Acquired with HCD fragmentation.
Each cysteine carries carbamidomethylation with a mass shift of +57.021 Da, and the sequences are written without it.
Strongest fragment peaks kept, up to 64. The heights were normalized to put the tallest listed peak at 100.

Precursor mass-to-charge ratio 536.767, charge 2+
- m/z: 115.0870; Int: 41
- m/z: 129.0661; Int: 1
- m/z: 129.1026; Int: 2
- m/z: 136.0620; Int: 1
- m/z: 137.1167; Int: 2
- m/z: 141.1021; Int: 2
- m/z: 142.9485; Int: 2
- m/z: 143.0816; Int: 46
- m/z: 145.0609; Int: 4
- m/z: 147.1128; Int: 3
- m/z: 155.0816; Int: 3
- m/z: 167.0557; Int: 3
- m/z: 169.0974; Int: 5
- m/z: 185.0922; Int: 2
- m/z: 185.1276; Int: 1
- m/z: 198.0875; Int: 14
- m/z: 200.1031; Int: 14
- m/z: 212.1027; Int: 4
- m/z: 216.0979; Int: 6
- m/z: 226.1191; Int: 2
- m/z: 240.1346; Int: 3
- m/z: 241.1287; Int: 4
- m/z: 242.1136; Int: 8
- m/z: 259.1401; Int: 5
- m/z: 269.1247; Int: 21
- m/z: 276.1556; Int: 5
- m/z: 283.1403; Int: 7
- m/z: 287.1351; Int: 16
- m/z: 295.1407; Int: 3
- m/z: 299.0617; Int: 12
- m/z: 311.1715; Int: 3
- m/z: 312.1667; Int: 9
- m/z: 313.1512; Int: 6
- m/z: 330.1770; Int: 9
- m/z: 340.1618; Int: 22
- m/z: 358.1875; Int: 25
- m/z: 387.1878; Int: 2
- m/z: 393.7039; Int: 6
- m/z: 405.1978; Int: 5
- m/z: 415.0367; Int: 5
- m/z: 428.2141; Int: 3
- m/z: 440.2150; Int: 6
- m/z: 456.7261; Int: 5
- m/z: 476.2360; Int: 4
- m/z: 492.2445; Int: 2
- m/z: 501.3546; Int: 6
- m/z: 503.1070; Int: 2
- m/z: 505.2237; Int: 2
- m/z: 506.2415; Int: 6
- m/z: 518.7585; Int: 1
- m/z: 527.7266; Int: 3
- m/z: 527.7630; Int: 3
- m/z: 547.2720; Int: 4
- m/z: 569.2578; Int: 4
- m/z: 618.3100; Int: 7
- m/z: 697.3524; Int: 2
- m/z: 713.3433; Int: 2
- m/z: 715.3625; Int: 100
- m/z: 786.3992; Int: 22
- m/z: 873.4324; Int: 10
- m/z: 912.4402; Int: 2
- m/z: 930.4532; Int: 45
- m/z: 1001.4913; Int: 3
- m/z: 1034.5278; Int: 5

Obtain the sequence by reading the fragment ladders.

Precursor: m/z 536.767; charge: 2+; neutral mass: 1071.519 Da.

From a start of water plus a proton (19.018), the y ions read from the C-terminal end:
y1 147.1128: +128.0950 = K
y2 276.1556: +129.0428 = E
y3 405.1978: +129.0422 = E
y4 476.2360: +71.0382 = A
y5 547.2720: +71.0360 = A
y6 618.3100: +71.0380 = A
y7 715.3625: +97.0525 = P
y8 786.3992: +71.0367 = A
y9 873.4324: +87.0332 = S
y10 930.4532: +57.0208 = G
y11 1001.4913: +71.0381 = A
Last y ion to MH+: 71.04 = A

b series, reading in from the N-terminus, initial value a proton (1.007):
b2 143.0816: +142.0743 = tentatively A + A
b3 200.1031: +57.0215 = G
b4 287.1351: +87.0320 = S

Peptide matched to the spectrum: AAGSAPAAAEEK, computed mass 1071.520 Da.

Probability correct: 0.99
Ion assignments: a2 (115.0870) | int AG (129.0661) | y1-18 (129.1026) | int AP-28 (141.1021) | b2 (143.0816) | int GS (145.0609) | y1 (147.1128) | int AP (169.0974) | int AGS-18 (198.0875) | b3 (200.1031) | int AGS (216.0979) | int APA (240.1346) | a4 (259.1401) | b4-18 (269.1247) | y2 (276.1556) | b4 (287.1351) | int APAA (311.1715) | int GSAP (313.1512) | b5-18 (340.1618) | y7^2 (358.1875) | y3-18 (387.1878) | y8^2 (393.7039) | y3 (405.1978) | y9-18^2 (428.2141) | int PAAAE (440.2150) | y10-18^2 (456.7261) | y4 (476.2360) | y11-18^2 (492.2445) | p-18^2 (527.7630) | y5 (547.2720) | int PAAAEE (569.2578) | y6 (618.3100) | y7-18 (697.3524) | y7 (715.3625) | y8 (786.3992) | y9 (873.4324) | y10-18 (912.4402) | y10 (930.4532) | y11 (1001.4913)